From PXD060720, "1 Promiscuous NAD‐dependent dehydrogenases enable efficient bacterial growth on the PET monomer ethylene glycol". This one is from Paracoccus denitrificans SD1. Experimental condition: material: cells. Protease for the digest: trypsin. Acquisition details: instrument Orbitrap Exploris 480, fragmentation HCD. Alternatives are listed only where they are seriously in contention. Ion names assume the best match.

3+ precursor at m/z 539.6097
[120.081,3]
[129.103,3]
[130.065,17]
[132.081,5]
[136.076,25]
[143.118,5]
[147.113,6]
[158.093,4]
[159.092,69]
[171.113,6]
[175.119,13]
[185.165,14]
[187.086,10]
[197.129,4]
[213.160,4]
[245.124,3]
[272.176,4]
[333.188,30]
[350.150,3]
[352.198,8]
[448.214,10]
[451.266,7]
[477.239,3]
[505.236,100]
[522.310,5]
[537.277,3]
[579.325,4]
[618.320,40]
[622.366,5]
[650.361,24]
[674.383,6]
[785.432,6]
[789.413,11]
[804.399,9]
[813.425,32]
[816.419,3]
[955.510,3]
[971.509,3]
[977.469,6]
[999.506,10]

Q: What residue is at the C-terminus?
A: The residue is arginine (R).

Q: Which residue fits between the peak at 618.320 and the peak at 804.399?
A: Observed 186.079, residue mass 186.079, matched to tryptophan (W).

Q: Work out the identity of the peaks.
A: 505.236 y(5), 159.092 immonium W, 618.320 y(6), 813.425 b(8), 333.188 y(3), 136.076 immonium Y, 650.361 b(7), 175.119 y(1), 448.214 y(4), 999.506 b(9), 804.399 y(7), 352.198 b(3), 451.266 b(4), 785.432 a(8), 171.113 internal VA, 143.118 internal VA-CO, 622.366 a(7), 197.129 b(2)-H2O, 579.325 b(6), 158.093 y(1)-NH3, 971.509 a(9), 245.124 y(2)-NH3, 350.150 internal YW

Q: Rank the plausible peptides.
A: LTHVAGAYWLGDASR
Match probability: 0.99
Other contenders: none in contention